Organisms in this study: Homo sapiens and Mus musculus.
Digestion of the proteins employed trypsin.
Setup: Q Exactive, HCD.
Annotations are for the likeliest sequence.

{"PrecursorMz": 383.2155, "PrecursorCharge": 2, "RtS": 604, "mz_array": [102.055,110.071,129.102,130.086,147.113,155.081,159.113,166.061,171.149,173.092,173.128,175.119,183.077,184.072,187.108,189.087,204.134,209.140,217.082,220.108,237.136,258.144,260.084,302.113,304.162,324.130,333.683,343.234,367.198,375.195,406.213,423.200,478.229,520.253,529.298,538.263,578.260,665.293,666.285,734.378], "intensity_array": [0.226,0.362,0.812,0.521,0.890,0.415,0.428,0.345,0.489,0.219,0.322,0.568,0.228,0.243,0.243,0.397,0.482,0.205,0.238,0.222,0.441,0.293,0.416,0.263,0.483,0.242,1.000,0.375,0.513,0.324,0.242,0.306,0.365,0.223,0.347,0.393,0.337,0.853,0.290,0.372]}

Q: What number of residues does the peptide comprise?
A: Residues: 7.

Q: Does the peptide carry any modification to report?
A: Nope.

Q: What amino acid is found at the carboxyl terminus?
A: Lysine, written K.

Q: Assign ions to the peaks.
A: 147.113 y1 +K | 343.234 y3 +PV | 529.298 y5 +GE | 333.683 y6(2+) +H | 237.136 b2 +VH | 423.200 b4 +GE | 520.253 b5 +P | 129.102 y1-18 | 130.086 y1-17 | 209.140 a2 | 324.130 internal-HGE | 102.055 imm(E) | 110.071 imm(H)

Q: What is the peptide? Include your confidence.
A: {"VHGEPVK": "99%"}

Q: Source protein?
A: SUN domain-containing protein 1 (SUN1, O94901, Homo sapiens), residues 779 to 785.

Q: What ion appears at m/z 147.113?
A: Assignment for m/z 147.113: y1, i.e. the last residue (K), charge 1+.

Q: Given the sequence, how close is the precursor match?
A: By calculation the m/z is 383.2163, which means an error of -2.1 ppm.